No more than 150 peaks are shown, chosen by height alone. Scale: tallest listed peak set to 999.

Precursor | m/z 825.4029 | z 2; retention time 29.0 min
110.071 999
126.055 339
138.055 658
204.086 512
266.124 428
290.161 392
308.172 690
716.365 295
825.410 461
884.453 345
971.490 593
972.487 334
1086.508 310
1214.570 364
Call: GLHQQDSPAPNTGTAR
Confidence: 90%
PTMs: none; Molecular formula: C67H108N24O25; Monoisotopic mass: 1648.7917 Da; Backbone bonds with an ion: 6 of 15; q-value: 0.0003; Protein match: Complement C5 (C5, A0A9L0RMF3); Residues: 1231-1246; Peptide ends: one end was not made by the enzyme; Order not shown by the fragments: G1-H3, P8-A9, P10-R16
Explained peaks: 110.071 (Imm-H), 266.124 (int. HQ), 290.161 (b3-H2O), 308.172 (b3), 716.365 (y7), 884.453 (y9), 971.490 (y10), 972.487 (y10 M+1), 1086.508 (y11), 1214.570 (y12)

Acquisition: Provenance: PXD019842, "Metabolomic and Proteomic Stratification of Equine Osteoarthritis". The material is from Equus caballus. Sample details: material: synovial fluid; extract: ProteoMiner depleted. Protein digestion was performed with trypsin. These spectra were measured on Q Exactive.